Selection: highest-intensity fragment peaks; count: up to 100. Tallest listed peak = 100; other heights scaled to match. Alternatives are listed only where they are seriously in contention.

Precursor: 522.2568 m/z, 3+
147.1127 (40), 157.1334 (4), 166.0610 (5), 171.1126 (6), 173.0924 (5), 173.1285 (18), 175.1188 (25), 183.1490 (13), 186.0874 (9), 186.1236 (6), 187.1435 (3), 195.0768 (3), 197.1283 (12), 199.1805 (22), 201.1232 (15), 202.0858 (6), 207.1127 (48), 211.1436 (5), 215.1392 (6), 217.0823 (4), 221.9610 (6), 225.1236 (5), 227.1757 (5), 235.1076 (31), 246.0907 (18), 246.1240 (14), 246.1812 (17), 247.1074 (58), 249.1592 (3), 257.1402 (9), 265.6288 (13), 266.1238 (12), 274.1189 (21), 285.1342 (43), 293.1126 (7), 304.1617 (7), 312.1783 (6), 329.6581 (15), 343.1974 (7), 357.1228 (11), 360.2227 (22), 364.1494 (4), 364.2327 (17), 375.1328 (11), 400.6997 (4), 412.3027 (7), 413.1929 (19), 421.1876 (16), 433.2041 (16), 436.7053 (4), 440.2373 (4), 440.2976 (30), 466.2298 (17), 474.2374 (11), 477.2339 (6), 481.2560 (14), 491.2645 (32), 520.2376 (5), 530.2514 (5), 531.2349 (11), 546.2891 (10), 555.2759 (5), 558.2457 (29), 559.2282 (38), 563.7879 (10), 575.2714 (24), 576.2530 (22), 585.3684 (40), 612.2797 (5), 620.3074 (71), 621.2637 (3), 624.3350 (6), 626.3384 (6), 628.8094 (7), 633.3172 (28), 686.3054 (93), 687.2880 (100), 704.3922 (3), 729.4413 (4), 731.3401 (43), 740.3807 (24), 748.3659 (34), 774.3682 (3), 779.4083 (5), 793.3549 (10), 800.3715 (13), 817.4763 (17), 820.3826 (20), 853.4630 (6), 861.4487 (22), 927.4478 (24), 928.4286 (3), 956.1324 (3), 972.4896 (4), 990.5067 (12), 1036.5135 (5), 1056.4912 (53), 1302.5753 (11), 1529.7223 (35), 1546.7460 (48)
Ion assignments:
y1 +K	147.1127
y2 +V	246.1812
y3 +N	360.2227
y4 +M	491.2645
y5 +E	620.3074
y6 +Q	748.3659
y7 +L	861.4487
y9++ +HQ	563.7879
b4	576.2530
y3-NH3	343.1974
y4-NH3	474.2374
y6-NH3	731.3401
y8-NH3	972.4896
y9-NH3++	555.2759
y10-NH3++	628.8094
b2-H2O	274.1189
b3-H2O	421.1876
b4-H2O	558.2457
b4-NH3	559.2282
b5-H2O	686.3054
b5-NH3	687.2880
b6-NH3	800.3715
b7-H2O	927.4478
b7-NH3	928.4286
b8-H2O	1056.4912
int(MN)	246.0907
int(FH-CO)	257.1402
int(HQ)	266.1238
int(FH)	285.1342
int(EMN-H2O)	357.1228
int(EMN)	375.1328
int(FHQ)	413.1929
Peptide call: QYFHQLQEMNVK (99%)
PTMs: none
Molecular formula: C70H105N19O20S
Calculated mass: 1563.7504 Da
Error: -1.2 ppm
Intensity explained: 50%
Cleavages seen: 9 of 11
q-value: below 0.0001
Precursor neutral mass: 1563.749 Da

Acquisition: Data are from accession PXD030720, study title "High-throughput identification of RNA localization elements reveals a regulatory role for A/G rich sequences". Organism(s): Mus musculus. The protein sample was treated with trypsin for digestion. The instrument in this experiment was Q Exactive HF. The software merged each recognised isotope cluster into one peak at charge 1.